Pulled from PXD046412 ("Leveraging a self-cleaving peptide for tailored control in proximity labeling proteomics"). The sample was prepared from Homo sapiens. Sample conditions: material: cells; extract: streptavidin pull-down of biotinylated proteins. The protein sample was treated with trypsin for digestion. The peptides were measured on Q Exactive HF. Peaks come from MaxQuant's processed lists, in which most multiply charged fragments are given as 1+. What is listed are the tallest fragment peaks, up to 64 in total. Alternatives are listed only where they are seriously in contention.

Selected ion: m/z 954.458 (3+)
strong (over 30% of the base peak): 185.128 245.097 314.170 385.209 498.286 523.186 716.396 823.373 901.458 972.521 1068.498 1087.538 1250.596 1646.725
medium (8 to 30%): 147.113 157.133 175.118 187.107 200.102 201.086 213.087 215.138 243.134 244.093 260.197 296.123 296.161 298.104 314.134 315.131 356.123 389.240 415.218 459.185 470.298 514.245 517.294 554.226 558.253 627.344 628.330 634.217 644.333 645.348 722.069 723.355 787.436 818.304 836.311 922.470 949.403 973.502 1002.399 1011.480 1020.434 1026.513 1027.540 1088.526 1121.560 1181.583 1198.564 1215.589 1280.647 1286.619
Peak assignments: 147.113 [y1 +K], 260.197 [y2 +L], 389.240 [y3 +E], 517.294 [y4 +Q], 645.348 [y5 +Q], 716.396 [y6 +A], 787.436 [y7 +A], 901.458 [y8 +N], 972.521 [y9 +A], 1087.538 [y10 +D], 1215.589 [y11 +Q], 1286.619 [y12 +A], 185.128 [b2 +AL], 314.170 [b3 +E], 385.209 [b4 +A], 498.286 [b5 +L], 627.344 [b6 +E], 628.330 [y5-NH3], 1198.564 [y11-NH3], 296.161 [b3-H2O], 157.133 [a2], 470.298 [a5], 200.102 [internal AQ], 201.086 [internal EA], 213.087 [internal DP], 215.138 [internal TL], 243.134 [internal LE], 244.093 [internal QD], 245.097 [internal PM(ox)], 296.123 [internal PDT-H2O], 314.134 [internal PDT], 315.131 [internal AQD], 523.186 [internal PM(ox)YD]
Top candidate: ALEALEPM(ox)YDPDTLAQDANAAQQELK
How sure: firm, 99%
Explained intensity: 64% | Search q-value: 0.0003 | Organism: Homo sapiens | Precursor neutral mass: 2860.352 Da